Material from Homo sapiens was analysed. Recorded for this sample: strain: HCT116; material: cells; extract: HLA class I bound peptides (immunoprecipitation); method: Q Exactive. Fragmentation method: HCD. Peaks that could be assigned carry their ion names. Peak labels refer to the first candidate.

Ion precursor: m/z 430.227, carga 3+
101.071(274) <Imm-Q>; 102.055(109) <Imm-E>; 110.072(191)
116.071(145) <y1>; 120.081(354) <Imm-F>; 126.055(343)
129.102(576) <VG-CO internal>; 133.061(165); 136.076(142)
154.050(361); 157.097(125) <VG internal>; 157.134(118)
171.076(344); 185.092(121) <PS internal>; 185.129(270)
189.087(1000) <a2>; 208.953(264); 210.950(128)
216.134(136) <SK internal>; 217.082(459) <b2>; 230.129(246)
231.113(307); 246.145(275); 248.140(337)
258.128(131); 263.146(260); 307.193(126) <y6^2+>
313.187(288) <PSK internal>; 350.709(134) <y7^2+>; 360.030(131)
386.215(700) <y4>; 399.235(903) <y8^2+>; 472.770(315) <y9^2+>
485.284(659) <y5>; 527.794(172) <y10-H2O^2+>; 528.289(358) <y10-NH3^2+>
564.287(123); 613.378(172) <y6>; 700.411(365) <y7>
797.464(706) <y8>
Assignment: SEQFPSKVGGRP (confidence 0.99)
PTMs: none | Theoretical neutral mass: 1287.6571 Da | Intensity explained: 66% | Measured neutral mass: 1287.659 Da | Stretches of unproven order: S1-E2, G9-R11